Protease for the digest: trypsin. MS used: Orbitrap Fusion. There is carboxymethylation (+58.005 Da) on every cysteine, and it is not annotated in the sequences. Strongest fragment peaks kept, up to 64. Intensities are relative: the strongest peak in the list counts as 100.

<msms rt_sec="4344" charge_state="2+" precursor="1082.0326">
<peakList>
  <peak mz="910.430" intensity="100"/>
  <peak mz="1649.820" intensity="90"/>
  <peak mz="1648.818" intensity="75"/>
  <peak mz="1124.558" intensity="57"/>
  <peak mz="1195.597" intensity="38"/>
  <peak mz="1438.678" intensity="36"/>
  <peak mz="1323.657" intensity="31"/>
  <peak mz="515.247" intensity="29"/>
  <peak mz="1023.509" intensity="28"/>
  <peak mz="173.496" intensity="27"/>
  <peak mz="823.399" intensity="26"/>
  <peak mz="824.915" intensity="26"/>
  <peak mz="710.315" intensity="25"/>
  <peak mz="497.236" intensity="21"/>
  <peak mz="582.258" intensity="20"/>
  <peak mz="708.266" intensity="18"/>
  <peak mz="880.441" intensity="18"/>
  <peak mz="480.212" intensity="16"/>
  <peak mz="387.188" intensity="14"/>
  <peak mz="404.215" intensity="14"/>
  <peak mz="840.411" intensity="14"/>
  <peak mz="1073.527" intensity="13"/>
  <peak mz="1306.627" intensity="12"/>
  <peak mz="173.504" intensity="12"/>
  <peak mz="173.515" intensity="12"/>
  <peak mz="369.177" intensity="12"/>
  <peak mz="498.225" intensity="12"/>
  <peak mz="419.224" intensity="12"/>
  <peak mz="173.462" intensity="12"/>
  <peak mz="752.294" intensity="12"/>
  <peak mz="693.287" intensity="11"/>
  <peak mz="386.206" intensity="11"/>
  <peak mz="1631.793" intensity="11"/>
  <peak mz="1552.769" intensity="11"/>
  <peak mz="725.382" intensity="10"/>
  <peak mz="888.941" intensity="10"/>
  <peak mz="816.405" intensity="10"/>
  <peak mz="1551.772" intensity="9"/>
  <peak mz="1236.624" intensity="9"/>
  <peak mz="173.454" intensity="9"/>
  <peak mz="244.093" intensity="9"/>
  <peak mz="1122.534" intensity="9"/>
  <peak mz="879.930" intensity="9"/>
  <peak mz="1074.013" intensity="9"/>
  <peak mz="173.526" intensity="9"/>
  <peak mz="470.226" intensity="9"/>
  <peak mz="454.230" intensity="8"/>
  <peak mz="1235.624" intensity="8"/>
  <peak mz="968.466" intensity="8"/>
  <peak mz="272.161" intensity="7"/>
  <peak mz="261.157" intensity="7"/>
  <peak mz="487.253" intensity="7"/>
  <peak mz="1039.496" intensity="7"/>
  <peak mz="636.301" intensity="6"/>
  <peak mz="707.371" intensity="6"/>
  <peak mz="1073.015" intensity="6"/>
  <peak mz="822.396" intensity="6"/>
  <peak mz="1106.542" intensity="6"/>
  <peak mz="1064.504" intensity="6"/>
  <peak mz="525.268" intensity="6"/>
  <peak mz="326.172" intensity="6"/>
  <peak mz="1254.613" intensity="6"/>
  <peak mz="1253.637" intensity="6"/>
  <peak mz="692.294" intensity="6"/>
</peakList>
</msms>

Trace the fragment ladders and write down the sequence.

At charge 2+, a precursor m/z of 1082.0326 gives a neutral mass of 2162.051 Da.

y ladder, read from the C-terminal end, beginning with water plus a proton (19.018):
y2 261.157: +242.139 = a gap that could be E + L/I, or K + N
y4 419.224: +158.067 = a gap that could be A + S, or G + T
y5 582.258: +163.034 = M(+31.99)
y6 710.315: +128.057 = Q
y7 823.399: +113.084 = L/I
y8 910.430: +87.031 = S
y9 1023.509: +113.079 = L/I
y10 1124.558: +101.049 = T
y11 1195.597: +71.039 = A
y12 1323.657: +128.060 = Q
y13 1438.678: +115.021 = D
y14 1551.772: +113.094 = L/I
y15 1648.818: +97.046 = P
End of the y ladder to MH+: 514.24 = residues left unassigned

b ladder, starting at 1.007 for a proton, read from the N-terminus:
b? 272.161: +271.154 = residues left unassigned
b? 387.188: +115.027 = D
b? 515.247: +128.059 = Q
b? 725.382: +210.135 = a gap that could be L/I + P
b? 840.411: +115.029 = D
b? 968.466: +128.055 = Q
b? 1039.496: +71.030 = A
b? 1253.637: +214.141 = a gap that could be L/I + T

Sequence with mass gaps: <gap 271.154>DQPLDQATLSLQM(diox)<gap 158.067><gap 242.139>. Any L could be I.

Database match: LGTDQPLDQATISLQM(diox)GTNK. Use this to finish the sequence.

Gap 271.154 -> LGT (271.153)
Gap 158.067 -> GT (158.069)
Gap 242.139 -> NK (242.138)
Calculated mass 2162.053 Da; observed 2162.051 Da.

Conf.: high
Labelled peaks: internal DQ = 244.093 | y2 = 261.157 | b3 = 272.161 | internal PLD = 326.172 | b4-H2O = 369.177 | b4 = 387.188 | y4 = 419.224 | internal DQPL = 454.230 | a5 = 487.253 | b5-H2O = 497.236 | b5-NH3 = 498.225 | b5 = 515.247 | internal PLDQA = 525.268 | y5 = 582.258 | y6-H2O = 692.294 | y6-NH3 = 693.287 | b7-H2O = 707.371 | y6 = 710.315 | b7 = 725.382 | y15-NH3^2+ = 816.405 | b8-H2O = 822.396 | y7 = 823.399 | y15^2+ = 824.915 | b8 = 840.411 | y16-H2O^2+ = 879.930 | y16-NH3^2+ = 880.441 | y16^2+ = 888.941 | y8 = 910.430 | b9 = 968.466 | y9 = 1023.509 | b10 = 1039.496 | p-H2O^2+ = 1073.015 | p-NH3^2+ = 1073.527 | y10-H2O = 1106.542 | b11-H2O = 1122.534 | y10 = 1124.558 | y11 = 1195.597 | b12-H2O = 1235.624 | b12-NH3 = 1236.624 | b12 = 1253.637 | y12-NH3 = 1306.627 | y12 = 1323.657 | y13 = 1438.678 | y14 = 1551.772 | y14 isotope = 1552.769 | y15-NH3 = 1631.793 | y15 = 1648.818 | y15 isotope = 1649.820